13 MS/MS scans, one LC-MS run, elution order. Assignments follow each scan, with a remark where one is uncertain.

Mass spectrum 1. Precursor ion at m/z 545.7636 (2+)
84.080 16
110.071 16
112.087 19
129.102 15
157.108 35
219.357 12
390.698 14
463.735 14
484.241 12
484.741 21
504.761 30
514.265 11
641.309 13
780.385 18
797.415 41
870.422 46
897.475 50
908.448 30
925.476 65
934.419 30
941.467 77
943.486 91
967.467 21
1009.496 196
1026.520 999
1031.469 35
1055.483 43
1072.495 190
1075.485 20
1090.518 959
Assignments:
m/z 934.419: y7+
m/z 641.309: b5+
m/z 797.415: b6+
m/z 925.476: b7+
m/z 870.422: y7-CH4SO+
m/z 780.385: b6-NH3+
m/z 390.698: b6-NH3++
m/z 908.448: b7-NH3+
m/z 897.475: a7+
m/z 1090.518: precursor+
m/z 110.071: imm H
m/z 112.087: imm R-NH3
Top hit: RPSYHRQM[Oxidation]
Match probability: 90%
Other candidates: none in contention
Molecular formula: C45H71N17O13S; Order taken from the database: P2-H5

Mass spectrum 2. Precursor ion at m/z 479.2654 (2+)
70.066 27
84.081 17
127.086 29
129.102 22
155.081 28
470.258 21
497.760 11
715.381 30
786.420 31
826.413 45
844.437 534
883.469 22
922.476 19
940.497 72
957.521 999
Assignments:
m/z 155.081: b2+
m/z 826.413: b9+
m/z 715.381: y7-NH3+
m/z 786.420: y8-NH3+
m/z 883.469: y9-NH3+
m/z 127.086: a2+
m/z 470.258: precursor-H2O++
m/z 957.521: precursor+
m/z 70.066: imm P
Top hit: GPAGSRSGRL
Match probability: 60%
Other candidates: none in contention

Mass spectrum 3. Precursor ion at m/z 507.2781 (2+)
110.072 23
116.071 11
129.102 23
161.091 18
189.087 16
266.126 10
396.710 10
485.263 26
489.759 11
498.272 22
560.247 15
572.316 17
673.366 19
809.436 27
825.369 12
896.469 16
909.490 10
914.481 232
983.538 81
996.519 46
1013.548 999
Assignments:
m/z 572.316: y5+
m/z 673.366: y6+
m/z 809.436: b7+
m/z 896.469: b8+
m/z 909.490: y8-NH3+
m/z 396.710: b7-NH3++
m/z 498.272: precursor-H2O++
m/z 1013.548: precursor+
Top hit: SPRTPNRSV
Match probability: 90%
Other candidates: none in contention
Molecular formula: C41H72N16O14; Order taken from the database: S1-R3, P5-R7

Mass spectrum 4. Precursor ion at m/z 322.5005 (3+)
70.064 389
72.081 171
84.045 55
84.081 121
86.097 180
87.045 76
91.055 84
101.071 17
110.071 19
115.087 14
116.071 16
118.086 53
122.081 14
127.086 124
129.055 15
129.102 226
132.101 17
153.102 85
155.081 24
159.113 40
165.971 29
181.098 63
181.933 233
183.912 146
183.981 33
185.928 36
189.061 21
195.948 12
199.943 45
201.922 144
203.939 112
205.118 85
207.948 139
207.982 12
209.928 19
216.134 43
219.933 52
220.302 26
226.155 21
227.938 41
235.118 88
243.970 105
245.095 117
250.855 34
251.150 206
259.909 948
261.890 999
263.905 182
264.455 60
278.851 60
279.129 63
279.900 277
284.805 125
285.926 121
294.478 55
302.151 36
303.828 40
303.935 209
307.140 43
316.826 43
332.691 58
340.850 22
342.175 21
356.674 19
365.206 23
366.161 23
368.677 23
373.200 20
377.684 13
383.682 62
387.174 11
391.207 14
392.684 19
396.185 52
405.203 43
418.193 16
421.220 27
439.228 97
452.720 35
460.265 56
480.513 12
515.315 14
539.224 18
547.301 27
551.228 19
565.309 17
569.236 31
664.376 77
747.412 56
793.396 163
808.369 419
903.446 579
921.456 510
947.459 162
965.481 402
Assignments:
m/z 118.086: y1+
m/z 205.118: y2+
m/z 342.175: y3+
m/z 439.228: y4+
m/z 664.376: y6+
m/z 332.691: y6++
m/z 155.081: b2+
m/z 421.220: y4-H2O+
m/z 747.412: y7-CH4SO+
m/z 793.396: y7-H2O+
m/z 127.086: a2+
m/z 316.826: precursor-NH3+++
m/z 965.481: precursor+
m/z 70.064: imm P
m/z 72.081: imm V
m/z 84.081: imm K-NH3
m/z 110.071: imm H
Top hit: GPM[Oxidation]PKPHSV
Match probability: 90%
Other candidates: none in contention
Molecular formula: C42H68N12O12S; Order taken from the database: G1-P2, P4-K5

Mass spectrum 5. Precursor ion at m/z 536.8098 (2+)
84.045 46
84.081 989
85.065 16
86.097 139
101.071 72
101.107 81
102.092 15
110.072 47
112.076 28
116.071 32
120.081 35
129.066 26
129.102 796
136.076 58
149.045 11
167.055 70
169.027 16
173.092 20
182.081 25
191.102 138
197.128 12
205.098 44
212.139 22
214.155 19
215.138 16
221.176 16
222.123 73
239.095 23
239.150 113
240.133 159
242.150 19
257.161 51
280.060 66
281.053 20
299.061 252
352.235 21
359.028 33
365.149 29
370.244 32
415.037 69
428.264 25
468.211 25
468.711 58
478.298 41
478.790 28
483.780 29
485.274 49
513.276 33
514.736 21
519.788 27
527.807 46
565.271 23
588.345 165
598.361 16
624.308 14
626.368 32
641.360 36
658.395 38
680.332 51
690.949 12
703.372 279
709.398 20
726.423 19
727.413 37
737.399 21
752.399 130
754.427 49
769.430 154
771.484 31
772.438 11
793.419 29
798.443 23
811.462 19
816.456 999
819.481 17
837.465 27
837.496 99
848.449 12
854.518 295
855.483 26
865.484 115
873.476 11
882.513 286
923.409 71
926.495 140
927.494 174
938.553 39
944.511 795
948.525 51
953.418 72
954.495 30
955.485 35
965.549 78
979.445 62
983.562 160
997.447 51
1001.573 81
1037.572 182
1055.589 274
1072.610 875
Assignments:
m/z 191.102: y2+
m/z 588.345: y5+
m/z 703.372: y6+
m/z 816.456: y7+
m/z 944.511: y8+
m/z 257.161: b2+
m/z 370.244: b3+
m/z 485.274: b4+
m/z 769.430: b6+
m/z 882.513: b7+
m/z 983.562: b8+
m/z 173.092: y2-H2O+
m/z 798.443: y7-H2O+
m/z 926.495: y8-H2O+
m/z 927.494: y8-NH3+
m/z 239.150: b2-H2O+
m/z 240.133: b2-NH3+
m/z 352.235: b3-H2O+
m/z 752.399: b6-NH3+
m/z 865.484: b7-NH3+
m/z 965.549: b8-H2O+
m/z 101.107: a1+
m/z 854.518: a7+
m/z 527.807: precursor-H2O++
m/z 1072.610: precursor+
m/z 197.128: int. LT-H2O
m/z 214.155: int. QI-CO
m/z 215.138: int. LT
m/z 242.150: int. QI
m/z 513.276: int. QIDR
m/z 84.045: imm Q-NH3
m/z 84.081: imm K-NH3
m/z 86.097: imm L/I
m/z 101.071: imm Q
Top hit: KQIDRQLTA
Match probability: 99%
Other candidates: none in contention
Molecular formula: C45H81N15O15; Order taken from the database: R5-Q6

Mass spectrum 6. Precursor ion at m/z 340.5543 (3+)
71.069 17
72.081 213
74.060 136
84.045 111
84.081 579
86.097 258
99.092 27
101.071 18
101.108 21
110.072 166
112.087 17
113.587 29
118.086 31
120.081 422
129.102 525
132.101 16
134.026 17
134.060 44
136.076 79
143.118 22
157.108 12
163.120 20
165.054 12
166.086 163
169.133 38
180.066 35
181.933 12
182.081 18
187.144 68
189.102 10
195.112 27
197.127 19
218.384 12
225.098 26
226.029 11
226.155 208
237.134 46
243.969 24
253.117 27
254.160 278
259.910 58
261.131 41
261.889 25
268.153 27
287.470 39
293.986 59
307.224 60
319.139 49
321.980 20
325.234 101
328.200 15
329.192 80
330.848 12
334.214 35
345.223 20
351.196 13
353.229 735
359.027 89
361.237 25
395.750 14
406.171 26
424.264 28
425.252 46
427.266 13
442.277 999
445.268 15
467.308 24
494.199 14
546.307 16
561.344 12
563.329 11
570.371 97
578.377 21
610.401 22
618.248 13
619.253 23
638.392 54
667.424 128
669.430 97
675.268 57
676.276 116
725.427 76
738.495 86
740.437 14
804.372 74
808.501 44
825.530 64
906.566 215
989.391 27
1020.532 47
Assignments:
m/z 132.101: y1+
m/z 345.223: y3+
m/z 442.277: y4+
m/z 570.371: y5+
m/z 667.424: y6+
m/z 334.214: y6++
m/z 254.160: b2+
m/z 353.229: b3+
m/z 578.377: b5+
m/z 328.200: y3-NH3+
m/z 424.264: y4-H2O+
m/z 425.252: y4-NH3+
m/z 237.134: b2-NH3+
m/z 561.344: b5-NH3+
m/z 325.234: a3+
m/z 72.081: imm V
m/z 84.081: imm K-NH3
m/z 86.097: imm L/I
m/z 101.108: imm K
m/z 112.087: imm R-NH3
Top hit: RPVPKPRGL
Match probability: 99%
Other candidates: none in contention
Molecular formula: C46H82N16O10; Order taken from the database: R1-P2, R7-G8

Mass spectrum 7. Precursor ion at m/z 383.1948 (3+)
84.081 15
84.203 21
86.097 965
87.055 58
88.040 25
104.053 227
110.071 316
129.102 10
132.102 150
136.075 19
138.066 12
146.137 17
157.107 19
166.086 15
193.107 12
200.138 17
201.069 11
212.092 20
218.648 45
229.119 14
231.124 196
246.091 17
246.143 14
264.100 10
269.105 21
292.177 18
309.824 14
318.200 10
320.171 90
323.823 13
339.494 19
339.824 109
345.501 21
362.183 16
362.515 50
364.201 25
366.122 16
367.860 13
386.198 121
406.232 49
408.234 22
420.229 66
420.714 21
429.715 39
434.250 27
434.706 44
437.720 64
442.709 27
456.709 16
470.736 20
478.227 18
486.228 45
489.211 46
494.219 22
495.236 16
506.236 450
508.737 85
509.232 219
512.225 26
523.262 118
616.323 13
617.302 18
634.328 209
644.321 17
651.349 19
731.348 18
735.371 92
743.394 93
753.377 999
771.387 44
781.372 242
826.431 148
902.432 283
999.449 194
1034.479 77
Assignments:
m/z 132.102: y1+
m/z 246.143: y2+
m/z 320.171: b2+
m/z 506.236: b4+
m/z 634.328: b5+
m/z 771.387: b6+
m/z 386.198: b6++
m/z 902.432: b7+
m/z 508.737: b8++
m/z 229.119: y2-NH3+
m/z 489.211: b4-NH3+
m/z 616.323: b5-H2O+
m/z 617.302: b5-NH3+
m/z 753.377: b6-H2O+
m/z 442.709: b7-H2O++
m/z 999.449: b8-NH3+
m/z 292.177: a2+
m/z 743.394: a6+
m/z 246.091: int. MN
m/z 269.105: int. HM
m/z 478.227: int. YADK
m/z 512.225: int. DKHM
m/z 84.081: imm K-NH3
m/z 86.097: imm L/I
m/z 87.055: imm N
m/z 88.040: imm D
m/z 104.053: imm M
m/z 110.071: imm H
m/z 136.075: imm Y
Top hit: RYADKHMNI
Match probability: 99%
Other candidates: none in contention
Molecular formula: C49H78N16O14S; Order taken from the database: R1-Y2, A3-D4

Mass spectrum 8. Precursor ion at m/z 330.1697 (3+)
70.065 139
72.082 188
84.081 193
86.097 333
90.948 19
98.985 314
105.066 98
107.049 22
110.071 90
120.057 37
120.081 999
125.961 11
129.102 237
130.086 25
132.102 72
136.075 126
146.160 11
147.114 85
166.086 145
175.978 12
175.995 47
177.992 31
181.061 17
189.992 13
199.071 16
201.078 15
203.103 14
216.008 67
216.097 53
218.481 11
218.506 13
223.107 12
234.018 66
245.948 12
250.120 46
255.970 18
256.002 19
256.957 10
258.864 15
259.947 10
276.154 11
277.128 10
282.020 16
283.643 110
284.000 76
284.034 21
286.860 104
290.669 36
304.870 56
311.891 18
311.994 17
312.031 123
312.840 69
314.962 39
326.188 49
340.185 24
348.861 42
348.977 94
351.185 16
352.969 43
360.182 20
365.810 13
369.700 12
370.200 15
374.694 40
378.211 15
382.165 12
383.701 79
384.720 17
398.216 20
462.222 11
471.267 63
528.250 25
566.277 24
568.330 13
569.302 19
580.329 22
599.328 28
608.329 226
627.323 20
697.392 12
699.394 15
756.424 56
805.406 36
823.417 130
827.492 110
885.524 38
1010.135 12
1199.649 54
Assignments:
m/z 166.086: y1+
m/z 223.107: y2+
m/z 216.097: b2+
m/z 566.277: b5+
m/z 283.643: b5++
m/z 340.185: b6++
m/z 383.701: b7++
m/z 823.417: b8+
m/z 199.071: b2-NH3+
m/z 374.694: b7-H2O++
m/z 805.406: b8-H2O+
m/z 86.097: imm L/I
m/z 110.071: imm H
m/z 120.081: imm F
Top hit: SQHGRISGF
Match probability: 95%
Other candidates: none in contention
Molecular formula: C42H65N15O13; Order taken from the database: S1-Q2, H3-R5

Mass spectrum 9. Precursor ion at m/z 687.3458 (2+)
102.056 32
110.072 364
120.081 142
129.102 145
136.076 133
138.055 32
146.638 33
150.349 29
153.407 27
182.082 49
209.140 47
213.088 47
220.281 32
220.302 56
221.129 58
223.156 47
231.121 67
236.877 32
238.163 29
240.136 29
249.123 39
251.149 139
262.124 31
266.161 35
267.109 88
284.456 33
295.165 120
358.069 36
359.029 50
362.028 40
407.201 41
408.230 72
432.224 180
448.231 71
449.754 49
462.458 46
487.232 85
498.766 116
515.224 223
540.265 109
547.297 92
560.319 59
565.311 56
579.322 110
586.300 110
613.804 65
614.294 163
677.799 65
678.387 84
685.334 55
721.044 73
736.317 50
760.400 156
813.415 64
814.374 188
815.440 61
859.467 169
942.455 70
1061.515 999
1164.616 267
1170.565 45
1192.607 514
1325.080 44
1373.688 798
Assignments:
m/z 182.082: y1+
m/z 295.165: y2+
m/z 432.224: y3+
m/z 560.319: y4+
m/z 760.400: y6+
m/z 859.467: y7+
m/z 498.766: y8++
m/z 249.123: b2+
m/z 515.224: b4+
m/z 614.294: b5+
m/z 685.334: b6+
m/z 814.374: b7+
m/z 540.265: b9++
m/z 1192.607: b10+
m/z 1061.515: b9-H2O+
m/z 221.129: a2+
m/z 487.232: a4+
m/z 586.300: a5+
m/z 1164.616: a10+
m/z 1373.688: precursor+
m/z 223.156: int. HI-CO
m/z 251.149: int. HI
m/z 266.161: int. KH
m/z 267.109: int. EH
m/z 102.056: imm E
m/z 110.072: imm H
m/z 120.081: imm F
m/z 136.076: imm Y
Top hit: FTEHVAEKHIY
Match probability: 99%
Other candidates: none in contention
Molecular formula: C64H92N16O18; Order taken from the database: F1-T2

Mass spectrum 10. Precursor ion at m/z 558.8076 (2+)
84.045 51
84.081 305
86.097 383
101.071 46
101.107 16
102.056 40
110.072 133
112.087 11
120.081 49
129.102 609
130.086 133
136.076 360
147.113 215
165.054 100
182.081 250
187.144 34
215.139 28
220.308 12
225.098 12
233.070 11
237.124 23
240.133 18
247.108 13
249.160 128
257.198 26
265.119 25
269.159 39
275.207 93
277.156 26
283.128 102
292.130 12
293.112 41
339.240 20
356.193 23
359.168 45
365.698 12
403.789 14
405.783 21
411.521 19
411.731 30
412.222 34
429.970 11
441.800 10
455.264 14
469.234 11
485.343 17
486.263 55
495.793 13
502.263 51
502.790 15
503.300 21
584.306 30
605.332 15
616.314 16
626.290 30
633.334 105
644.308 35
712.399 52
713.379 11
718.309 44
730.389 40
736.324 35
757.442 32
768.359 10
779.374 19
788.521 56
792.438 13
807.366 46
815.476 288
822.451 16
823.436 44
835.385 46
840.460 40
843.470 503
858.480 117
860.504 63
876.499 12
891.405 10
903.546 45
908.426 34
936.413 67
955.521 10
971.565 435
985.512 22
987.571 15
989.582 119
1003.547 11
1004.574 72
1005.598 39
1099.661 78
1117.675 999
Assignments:
m/z 269.159: y2+
m/z 356.193: y3+
m/z 455.264: y4+
m/z 584.306: y5+
m/z 712.399: y6+
m/z 840.460: y7+
m/z 502.263: y8++
m/z 277.156: b2+
m/z 985.512: b8+
m/z 822.451: y7-H2O+
m/z 823.436: y7-NH3+
m/z 411.731: y7-H2O++
m/z 412.222: y7-NH3++
m/z 249.160: a2+
m/z 84.045: imm E-H2O
m/z 84.081: imm K-NH3
m/z 86.097: imm L/I
m/z 101.071: imm Q
m/z 101.107: imm K
m/z 102.056: imm E
m/z 110.072: imm H
m/z 136.076: imm Y
Top hit: LYQKEVSHL
Match probability: 99%
Other candidates: none in contention
Molecular formula: C51H81N13O15; Order taken from the database: none

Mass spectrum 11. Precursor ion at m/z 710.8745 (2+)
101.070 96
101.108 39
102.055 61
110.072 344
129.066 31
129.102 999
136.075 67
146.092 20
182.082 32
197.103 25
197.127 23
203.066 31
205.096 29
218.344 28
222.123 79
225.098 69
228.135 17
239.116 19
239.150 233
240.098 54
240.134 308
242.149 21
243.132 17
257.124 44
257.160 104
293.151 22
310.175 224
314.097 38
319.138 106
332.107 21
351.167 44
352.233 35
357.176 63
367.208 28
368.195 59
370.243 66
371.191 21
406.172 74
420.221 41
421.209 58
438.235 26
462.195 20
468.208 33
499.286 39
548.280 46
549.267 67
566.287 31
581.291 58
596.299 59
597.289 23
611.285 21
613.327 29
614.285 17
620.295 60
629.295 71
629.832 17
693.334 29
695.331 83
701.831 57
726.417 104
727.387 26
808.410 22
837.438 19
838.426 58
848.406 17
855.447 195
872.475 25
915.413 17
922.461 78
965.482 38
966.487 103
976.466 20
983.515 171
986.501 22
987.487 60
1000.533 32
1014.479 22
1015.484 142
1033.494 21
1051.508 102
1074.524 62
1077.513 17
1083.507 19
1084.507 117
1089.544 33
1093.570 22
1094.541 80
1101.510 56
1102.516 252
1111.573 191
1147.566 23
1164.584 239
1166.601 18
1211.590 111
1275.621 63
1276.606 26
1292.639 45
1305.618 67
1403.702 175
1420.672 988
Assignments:
m/z 182.082: y1+
m/z 310.175: y2+
m/z 438.235: y3+
m/z 566.287: y4+
m/z 695.331: y5+
m/z 808.410: y6+
m/z 922.461: y7+
m/z 1051.508: y8+
m/z 1164.584: y9+
m/z 1292.639: y10+
m/z 257.160: b2+
m/z 370.243: b3+
m/z 499.286: b4+
m/z 613.327: b5+
m/z 726.417: b6+
m/z 855.447: b7+
m/z 983.515: b8+
m/z 1111.573: b9+
m/z 293.151: y2-NH3+
m/z 420.221: y3-H2O+
m/z 421.209: y3-NH3+
m/z 548.280: y4-H2O+
m/z 549.267: y4-NH3+
m/z 1033.494: y8-H2O+
m/z 1147.566: y9-NH3+
m/z 1275.621: y10-NH3+
m/z 239.150: b2-H2O+
m/z 240.134: b2-NH3+
m/z 352.233: b3-H2O+
m/z 596.299: b5-NH3+
m/z 837.438: b7-H2O+
m/z 838.426: b7-NH3+
m/z 966.487: b8-NH3+
m/z 1093.570: b9-H2O+
m/z 1094.541: b9-NH3+
m/z 101.108: a1+
m/z 357.176: int. LEN
m/z 371.191: int. QLE
m/z 101.070: imm Q
m/z 102.055: imm E
m/z 136.075: imm Y
Top hit: KQLENLEQQKY
Match probability: 99%
Other candidates: none in contention
Molecular formula: C62H101N17O21; Order taken from the database: none
Likely co-fragmented peptide: DSELQREGVSHY (2+, m/z 710.33): b2+ 203.066, y2+ 319.138, b3+ 332.107, y3+ 406.172, b8+ 915.413, b9+ 1014.479, b10+ 1101.510

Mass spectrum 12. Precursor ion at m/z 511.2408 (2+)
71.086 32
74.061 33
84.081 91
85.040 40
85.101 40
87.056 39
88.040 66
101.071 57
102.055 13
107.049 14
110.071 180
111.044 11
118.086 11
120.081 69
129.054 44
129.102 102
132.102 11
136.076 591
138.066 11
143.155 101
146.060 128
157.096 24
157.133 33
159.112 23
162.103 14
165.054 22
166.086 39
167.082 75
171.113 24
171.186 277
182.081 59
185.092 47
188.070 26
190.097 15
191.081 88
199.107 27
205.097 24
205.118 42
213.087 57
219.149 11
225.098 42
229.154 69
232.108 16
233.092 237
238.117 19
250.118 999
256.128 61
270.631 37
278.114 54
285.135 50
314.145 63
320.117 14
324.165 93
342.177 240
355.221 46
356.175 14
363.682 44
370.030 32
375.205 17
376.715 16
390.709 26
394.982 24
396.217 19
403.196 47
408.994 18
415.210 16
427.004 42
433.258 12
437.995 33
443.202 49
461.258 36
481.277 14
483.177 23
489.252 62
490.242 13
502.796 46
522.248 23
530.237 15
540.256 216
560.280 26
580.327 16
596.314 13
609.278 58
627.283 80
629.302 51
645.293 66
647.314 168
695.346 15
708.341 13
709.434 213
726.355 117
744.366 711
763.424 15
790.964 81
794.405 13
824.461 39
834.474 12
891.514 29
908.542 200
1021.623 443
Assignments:
m/z 118.086: y1+
m/z 205.118: y2+
m/z 342.177: y3+
m/z 489.252: y4+
m/z 560.280: y5+
m/z 647.314: y6+
m/z 324.165: y6++
m/z 744.366: y7+
m/z 278.114: b2+
m/z 629.302: y6-H2O+
m/z 726.355: y7-H2O+
m/z 363.682: y7-H2O++
m/z 87.056: a1+
m/z 250.118: a2+
m/z 157.096: int. PS-CO
m/z 167.082: int. PS-H2O
m/z 185.092: int. PS
m/z 225.098: int. HS
m/z 238.117: int. PSA-H2O
m/z 256.128: int. PSA
m/z 285.135: int. FH
m/z 403.196: int. PSAF
m/z 443.202: int. SAFH
m/z 540.256: int. PSAFH
m/z 110.071: imm H
m/z 120.081: imm F
m/z 136.076: imm Y
Top hit: NYPSAFHSV
Match probability: 99%
Other candidates: none in contention
Molecular formula: C47H64N12O14; Order taken from the database: N1-Y2

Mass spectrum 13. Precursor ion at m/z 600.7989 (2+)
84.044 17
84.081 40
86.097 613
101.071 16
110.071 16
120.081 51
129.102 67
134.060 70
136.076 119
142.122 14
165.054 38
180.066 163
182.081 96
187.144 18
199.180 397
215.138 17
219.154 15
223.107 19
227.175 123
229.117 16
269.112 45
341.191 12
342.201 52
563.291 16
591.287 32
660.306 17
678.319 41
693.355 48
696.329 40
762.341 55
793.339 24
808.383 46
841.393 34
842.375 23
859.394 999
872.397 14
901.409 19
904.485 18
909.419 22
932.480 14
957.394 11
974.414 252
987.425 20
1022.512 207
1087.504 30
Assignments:
m/z 182.081: y1+
m/z 269.112: y2+
m/z 762.341: y6+
m/z 859.394: y7+
m/z 974.414: y8+
m/z 1087.504: y9+
m/z 227.175: b2+
m/z 342.201: b3+
m/z 932.480: b8+
m/z 957.394: y8-NH3+
m/z 199.180: a2+
m/z 904.485: a8+
m/z 229.117: int. LD
m/z 341.191: int. PSR
m/z 591.287: int. PSRSY
m/z 678.319: int. PSRSYS
m/z 86.097: imm L/I
m/z 136.076: imm Y
Top hit: LLDPSRSYSY
Match probability: 99%
Other candidates: none in contention
Molecular formula: C54H81N13O18; Order taken from the database: S5-Y8

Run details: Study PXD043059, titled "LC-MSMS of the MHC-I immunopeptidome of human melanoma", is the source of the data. The sample comes from Homo sapiens. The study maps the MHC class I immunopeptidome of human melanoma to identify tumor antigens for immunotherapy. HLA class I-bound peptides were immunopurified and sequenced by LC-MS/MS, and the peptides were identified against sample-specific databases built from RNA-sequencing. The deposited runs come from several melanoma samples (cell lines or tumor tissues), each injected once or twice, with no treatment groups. Sample conditions: extract: MHC class I immunoprecipitated peptides. Which protease was used? None; the peptides were measured undigested. Run on orbitrap.